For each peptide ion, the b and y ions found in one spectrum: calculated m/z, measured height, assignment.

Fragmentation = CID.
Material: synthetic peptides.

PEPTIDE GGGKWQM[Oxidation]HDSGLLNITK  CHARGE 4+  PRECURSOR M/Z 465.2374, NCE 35
moz=147.113; h=1; ion=y(1)
moz=172.072; h=1; ion=b(3)
moz=181.126; h=1; ion=y(3)^2
moz=238.147; h=4; ion=y(4)^2
moz=248.160; h=6; ion=y(2)
moz=294.689; h=11; ion=y(5)^2
moz=300.138; h=1; ion=b(8)^3
moz=300.167; h=1; ion=b(4)
moz=307.656; h=1; ion=b(6)^2
moz=338.480; h=1; ion=b(9)^3
moz=351.231; h=1; ion=y(6)^2
moz=361.245; h=8; ion=y(3)
moz=366.536; h=1; ion=y(10)^3
moz=367.491; h=1; ion=b(10)^3
moz=379.742; h=1; ion=y(7)^2
moz=381.174; h=1; ion=b(7)^2
moz=386.498; h=1; ion=b(11)^3
moz=423.258; h=1; ion=y(8)^2
moz=424.193; h=2; ion=b(12)^3
moz=458.234; h=6; ion=y(12)^3
moz=475.287; h=30; ion=y(4)
moz=480.772; h=1; ion=y(9)^2
moz=486.246; h=1; ion=b(5)
moz=499.902; h=5; ion=b(14)^3
moz=507.217; h=1; ion=b(9)^2
moz=520.261; h=1; ion=y(13)^3
moz=537.596; h=4; ion=b(15)^3
moz=549.301; h=1; ion=y(10)^2
moz=550.733; h=1; ion=b(10)^2
moz=562.959; h=1; ion=y(14)^3
moz=571.279; h=9; ion=b(16)^3
moz=579.243; h=17; ion=b(11)^2
moz=581.966; h=5; ion=y(15)^3
moz=588.372; h=9; ion=y(5)
moz=614.305; h=1; ion=b(6)
moz=635.785; h=100; ion=b(12)^2
moz=692.327; h=16; ion=b(13)^2
moz=701.456; h=1; ion=y(6)
moz=749.349; h=9; ion=b(14)^2
moz=758.477; h=1; ion=y(7)
moz=761.340; h=1; ion=b(7)
moz=805.891; h=1; ion=b(15)^2
moz=843.935; h=1; ion=y(14)^2
moz=845.509; h=1; ion=y(8)
moz=856.415; h=1; ion=b(16)^2
moz=898.399; h=1; ion=b(8)
moz=1013.426; h=1; ion=b(9)

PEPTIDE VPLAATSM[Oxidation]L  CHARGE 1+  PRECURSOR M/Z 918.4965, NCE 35
moz=279.137; h=8; ion=y(2)
moz=310.213; h=4; ion=b(3)
moz=366.169; h=12; ion=y(3)
moz=381.250; h=14; ion=b(4)
moz=452.287; h=58; ion=b(5)
moz=467.217; h=18; ion=y(4)
moz=538.254; h=27; ion=y(5)
moz=553.334; h=48; ion=b(6)
moz=609.291; h=44; ion=y(6)
moz=640.366; h=34; ion=b(7)
moz=722.375; h=16; ion=y(7)
moz=787.402; h=100; ion=b(8)
moz=819.428; h=41; ion=y(8)

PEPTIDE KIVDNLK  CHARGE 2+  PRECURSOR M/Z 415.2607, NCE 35
moz=147.113; h=40; ion=y(1)
moz=242.186; h=14; ion=b(2)
moz=245.137; h=1; ion=y(4)^2
moz=260.197; h=14; ion=y(2)
moz=285.666; h=4; ion=b(5)^2
moz=341.255; h=6; ion=b(3)
moz=342.208; h=5; ion=b(6)^2
moz=351.213; h=2; ion=y(6)^2
moz=374.240; h=5; ion=y(3)
moz=456.282; h=8; ion=b(4)
moz=489.267; h=4; ion=y(4)
moz=570.325; h=14; ion=b(5)
moz=588.335; h=3; ion=y(5)
moz=683.409; h=100; ion=b(6)
moz=701.419; h=19; ion=y(6)

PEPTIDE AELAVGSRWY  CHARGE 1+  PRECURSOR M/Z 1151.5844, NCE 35
moz=368.160; h=1; ion=y(2)
moz=385.208; h=3; ion=b(4)
moz=484.277; h=3; ion=b(5)
moz=524.262; h=2; ion=y(3)
moz=541.298; h=3; ion=b(6)
moz=611.294; h=2; ion=y(4)
moz=628.330; h=1; ion=b(7)
moz=668.315; h=3; ion=y(5)
moz=767.383; h=6; ion=y(6)
moz=784.431; h=35; ion=b(8)
moz=838.421; h=5; ion=y(7)
moz=951.505; h=100; ion=y(8)
moz=970.510; h=11; ion=b(9)
moz=1080.547; h=1; ion=y(9)

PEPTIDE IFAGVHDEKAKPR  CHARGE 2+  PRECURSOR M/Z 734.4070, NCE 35
moz=261.160; h=3; ion=b(2)
moz=272.172; h=26; ion=y(2)
moz=313.176; h=2; ion=b(6)^2
moz=332.197; h=3; ion=b(3)
moz=389.218; h=8; ion=b(4)
moz=400.267; h=13; ion=y(3)
moz=422.238; h=1; ion=y(7)^2
moz=471.304; h=18; ion=y(4)
moz=488.287; h=6; ion=b(5)
moz=490.767; h=24; ion=y(8)^2
moz=499.259; h=2; ion=b(9)^2
moz=540.301; h=12; ion=y(9)^2
moz=568.812; h=31; ion=y(10)^2
moz=598.825; h=4; ion=b(11)^2
moz=599.399; h=36; ion=y(5)
moz=604.331; h=83; ion=y(11)^2
moz=625.346; h=23; ion=b(6)
moz=677.865; h=42; ion=y(12)^2
moz=728.441; h=30; ion=y(6)
moz=740.373; h=8; ion=b(7)
moz=843.468; h=51; ion=y(7)
moz=869.415; h=21; ion=b(8)
moz=980.527; h=100; ion=y(8)
moz=997.510; h=12; ion=b(9)
moz=1068.547; h=10; ion=b(10)
moz=1079.596; h=9; ion=y(9)
moz=1136.617; h=9; ion=y(10)
moz=1196.642; h=27; ion=b(11)
moz=1207.654; h=26; ion=y(11)
moz=1293.695; h=3; ion=b(12)
moz=1354.723; h=1; ion=y(12)

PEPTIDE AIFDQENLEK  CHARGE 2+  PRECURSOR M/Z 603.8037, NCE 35
moz=185.128; h=5; ion=b(2)
moz=276.155; h=4; ion=y(2)
moz=332.197; h=4; ion=b(3)
moz=380.695; h=1; ion=y(6)^2
moz=389.239; h=4; ion=y(3)
moz=438.209; h=1; ion=y(7)^2
moz=447.224; h=4; ion=b(4)
moz=503.282; h=15; ion=y(4)
moz=511.743; h=100; ion=y(8)^2
moz=568.285; h=4; ion=y(9)^2
moz=575.282; h=4; ion=b(5)
moz=632.325; h=11; ion=y(5)
moz=704.325; h=5; ion=b(6)
moz=760.384; h=12; ion=y(6)
moz=818.368; h=2; ion=b(7)
moz=875.411; h=25; ion=y(7)
moz=931.452; h=6; ion=b(8)
moz=1022.479; h=66; ion=y(8)
moz=1060.495; h=7; ion=b(9)
moz=1135.563; h=1; ion=y(9)

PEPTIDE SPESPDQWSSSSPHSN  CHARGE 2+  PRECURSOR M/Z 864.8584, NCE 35
moz=314.135; h=12; ion=b(3)
moz=357.152; h=12; ion=y(3)
moz=401.167; h=22; ion=b(4)
moz=454.204; h=38; ion=y(4)
moz=498.219; h=2; ion=b(5)
moz=541.237; h=19; ion=y(5)
moz=558.739; h=1; ion=y(10)^2
moz=613.246; h=20; ion=b(6)
moz=616.252; h=1; ion=y(11)^2
moz=628.269; h=18; ion=y(6)
moz=664.779; h=25; ion=y(12)^2
moz=708.295; h=20; ion=y(13)^2
moz=715.301; h=42; ion=y(7)
moz=741.305; h=26; ion=b(7)
moz=755.316; h=40; ion=b(14)^2
moz=772.816; h=6; ion=y(14)^2
moz=798.832; h=51; ion=b(15)^2
moz=802.333; h=89; ion=y(8)
moz=821.342; h=22; ion=y(15)^2
moz=927.384; h=32; ion=b(8)
moz=988.412; h=58; ion=y(9)
moz=1014.416; h=16; ion=b(9)
moz=1101.448; h=9; ion=b(10)
moz=1116.470; h=22; ion=y(10)
moz=1188.480; h=17; ion=b(11)
moz=1231.497; h=10; ion=y(11)
moz=1275.512; h=23; ion=b(12)
moz=1328.550; h=100; ion=y(12)
moz=1372.565; h=3; ion=b(13)
moz=1415.582; h=43; ion=y(13)
moz=1509.624; h=2; ion=b(14)
moz=1544.625; h=6; ion=y(14)
moz=1596.656; h=1; ion=b(15)
moz=1641.678; h=1; ion=y(15)

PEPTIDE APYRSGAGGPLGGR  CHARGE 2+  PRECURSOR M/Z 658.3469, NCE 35
moz=232.140; h=3; ion=y(2)
moz=289.162; h=7; ion=y(3)
moz=307.174; h=1; ion=y(7)^2
moz=332.160; h=6; ion=b(3)
moz=352.180; h=1; ion=b(7)^2
moz=371.204; h=1; ion=y(9)^2
moz=380.690; h=1; ion=b(8)^2
moz=402.246; h=4; ion=y(4)
moz=409.201; h=4; ion=b(9)^2
moz=457.728; h=9; ion=b(10)^2
moz=488.262; h=29; ion=b(4)
moz=492.770; h=40; ion=y(11)^2
moz=499.299; h=14; ion=y(5)
moz=514.270; h=4; ion=b(11)^2
moz=542.780; h=6; ion=b(12)^2
moz=556.320; h=18; ion=y(6)
moz=571.291; h=3; ion=b(13)^2
moz=574.302; h=28; ion=y(12)^2
moz=575.294; h=8; ion=b(5)
moz=613.342; h=35; ion=y(7)
moz=622.828; h=12; ion=y(13)^2
moz=632.315; h=15; ion=b(6)
moz=684.379; h=13; ion=y(8)
moz=703.352; h=11; ion=b(7)
moz=741.400; h=42; ion=y(9)
moz=760.374; h=11; ion=b(8)
moz=817.395; h=29; ion=b(9)
moz=828.432; h=100; ion=y(10)
moz=914.448; h=3; ion=b(10)
moz=984.533; h=3; ion=y(11)
moz=1027.532; h=30; ion=b(11)
moz=1084.553; h=12; ion=b(12)
moz=1141.575; h=31; ion=b(13)
moz=1147.597; h=1; ion=y(12)

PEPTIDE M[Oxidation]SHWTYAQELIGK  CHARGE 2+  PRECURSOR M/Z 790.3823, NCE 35
moz=235.075; h=1; ion=b(2)
moz=317.218; h=1; ion=y(3)
moz=344.205; h=1; ion=y(6)^2
moz=372.134; h=1; ion=b(3)
moz=411.666; h=1; ion=b(6)^2
moz=430.302; h=1; ion=y(4)
moz=447.184; h=1; ion=b(7)^2
moz=461.256; h=1; ion=y(8)^2
moz=511.213; h=1; ion=b(8)^2
moz=558.213; h=2; ion=b(4)
moz=559.345; h=17; ion=y(5)
moz=575.735; h=2; ion=b(9)^2
moz=632.277; h=1; ion=b(10)^2
moz=659.261; h=2; ion=b(5)
moz=673.349; h=15; ion=y(11)^2
moz=687.404; h=1; ion=y(6)
moz=688.819; h=1; ion=b(11)^2
moz=716.865; h=2; ion=y(12)^2
moz=717.330; h=12; ion=b(12)^2
moz=758.441; h=100; ion=y(7)
moz=822.324; h=1; ion=b(6)
moz=893.361; h=1; ion=b(7)
moz=921.504; h=4; ion=y(8)
moz=1021.420; h=1; ion=b(8)
moz=1022.552; h=8; ion=y(9)
moz=1150.462; h=1; ion=b(9)
moz=1208.631; h=7; ion=y(10)
moz=1263.546; h=2; ion=b(10)
moz=1345.690; h=1; ion=y(11)
moz=1376.630; h=3; ion=b(11)
moz=1432.722; h=1; ion=y(12)
moz=1433.652; h=1; ion=b(12)

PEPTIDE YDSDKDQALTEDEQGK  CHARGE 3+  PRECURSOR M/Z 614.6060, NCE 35
moz=204.134; h=3; ion=y(2)
moz=231.121; h=1; ion=y(4)^2
moz=279.098; h=21; ion=b(2)
moz=305.129; h=1; ion=b(5)^2
moz=332.193; h=3; ion=y(3)
moz=353.156; h=3; ion=y(6)^2
moz=362.643; h=1; ion=b(6)^2
moz=366.130; h=4; ion=b(3)
moz=403.680; h=20; ion=y(7)^2
moz=426.672; h=5; ion=b(7)^2
moz=460.222; h=19; ion=y(8)^2
moz=461.235; h=11; ion=y(4)
moz=462.191; h=25; ion=b(8)^2
moz=481.157; h=4; ion=b(4)
moz=495.741; h=8; ion=y(9)^2
moz=518.733; h=41; ion=b(9)^2
moz=569.257; h=41; ion=b(10)^2
moz=576.262; h=39; ion=y(5)
moz=609.251; h=8; ion=b(5)
moz=617.283; h=1; ion=y(11)^2
moz=633.778; h=11; ion=b(11)^2
moz=681.331; h=3; ion=y(12)^2
moz=691.291; h=12; ion=b(12)^2
moz=705.305; h=43; ion=y(6)
moz=724.278; h=4; ion=b(6)
moz=738.844; h=5; ion=y(13)^2
moz=782.360; h=91; ion=y(14)^2
moz=806.353; h=100; ion=y(7)
moz=819.842; h=17; ion=b(14)^2
moz=839.874; h=14; ion=y(15)^2
moz=848.353; h=7; ion=b(15)^2
moz=852.337; h=5; ion=b(7)
moz=919.437; h=14; ion=y(8)
moz=923.374; h=26; ion=b(8)
moz=990.474; h=4; ion=y(9)
moz=1036.458; h=17; ion=b(9)
moz=1118.532; h=1; ion=y(10)
moz=1137.506; h=1; ion=b(10)
moz=1266.548; h=1; ion=b(11)

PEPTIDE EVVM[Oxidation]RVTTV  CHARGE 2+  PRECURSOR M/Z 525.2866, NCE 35
moz=219.134; h=88; ion=y(2)
moz=229.118; h=19; ion=b(2)
moz=288.179; h=1; ion=y(5)^2
moz=320.182; h=41; ion=y(3)
moz=328.187; h=5; ion=b(3)
moz=361.697; h=4; ion=y(6)^2
moz=365.699; h=4; ion=b(6)^2
moz=411.231; h=90; ion=y(7)^2
moz=416.223; h=9; ion=b(7)^2
moz=419.250; h=9; ion=y(4)
moz=466.747; h=98; ion=b(8)^2
moz=475.222; h=8; ion=b(4)
moz=575.351; h=42; ion=y(5)
moz=631.323; h=8; ion=b(5)
moz=722.387; h=38; ion=y(6)
moz=730.392; h=53; ion=b(6)
moz=821.455; h=62; ion=y(7)
moz=831.439; h=100; ion=b(7)
moz=920.523; h=1; ion=y(8)
moz=932.487; h=13; ion=b(8)

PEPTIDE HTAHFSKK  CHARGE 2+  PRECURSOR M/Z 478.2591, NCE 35
moz=147.113; h=25; ion=y(1)
moz=239.114; h=21; ion=b(2)
moz=275.208; h=10; ion=y(2)
moz=297.643; h=9; ion=b(5)^2
moz=310.151; h=11; ion=b(3)
moz=362.240; h=7; ion=y(3)
moz=405.206; h=100; ion=b(7)^2
moz=409.730; h=48; ion=y(7)^2
moz=447.210; h=92; ion=b(4)
moz=509.308; h=28; ion=y(4)
moz=594.278; h=40; ion=b(5)
moz=646.367; h=13; ion=y(5)
moz=681.310; h=17; ion=b(6)
moz=717.404; h=76; ion=y(6)
moz=809.405; h=61; ion=b(7)
moz=818.452; h=38; ion=y(7)